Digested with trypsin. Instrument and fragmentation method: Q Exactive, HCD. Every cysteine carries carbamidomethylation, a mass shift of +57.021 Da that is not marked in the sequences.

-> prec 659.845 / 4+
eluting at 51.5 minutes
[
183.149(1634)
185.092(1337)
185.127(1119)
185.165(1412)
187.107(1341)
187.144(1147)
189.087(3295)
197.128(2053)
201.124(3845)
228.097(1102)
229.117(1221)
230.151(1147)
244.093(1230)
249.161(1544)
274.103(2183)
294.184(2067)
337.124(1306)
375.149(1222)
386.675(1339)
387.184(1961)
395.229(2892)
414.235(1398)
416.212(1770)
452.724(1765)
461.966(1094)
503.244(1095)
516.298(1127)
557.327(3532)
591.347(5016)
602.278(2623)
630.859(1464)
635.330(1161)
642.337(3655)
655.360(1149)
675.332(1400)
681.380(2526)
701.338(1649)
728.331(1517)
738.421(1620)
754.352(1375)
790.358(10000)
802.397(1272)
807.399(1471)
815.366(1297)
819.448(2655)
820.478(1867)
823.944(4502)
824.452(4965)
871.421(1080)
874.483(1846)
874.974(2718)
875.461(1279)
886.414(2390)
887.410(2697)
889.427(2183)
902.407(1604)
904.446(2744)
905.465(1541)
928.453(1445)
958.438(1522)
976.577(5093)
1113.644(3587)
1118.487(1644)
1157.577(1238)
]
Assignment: STGEKTADVTGDLTFHGVTKPVTFK, confident, 99%
Calculated mass: 2635.3493 Da
Matched intensity: 55%
Measured neutral mass: 2635.351 Da
Explained peaks:
- 294.184: y2+
- 395.229: y3+
- 591.347: y5+
- 820.478: y7+
- 976.577: y9+
- 1113.644: y10+
- 557.327: y10++
- 630.859: y11++
- 681.380: y12++
- 823.944: y15++
- 874.483: y16++
- 189.087: b2+
- 375.149: b4+
- 503.244: b5+
- 675.332: b7+
- 790.358: b8+
- 889.427: b9+
- 228.097: b3-H2O+
- 386.675: b8-H2O++
- 871.421: b9-H2O+
- 197.128: PV internal
- 201.124: VT internal
- 229.117: DL internal
- 230.151: KT internal
- 274.103: TGD internal
- 416.212: TGEK internal
- 824.452: y15++ M+1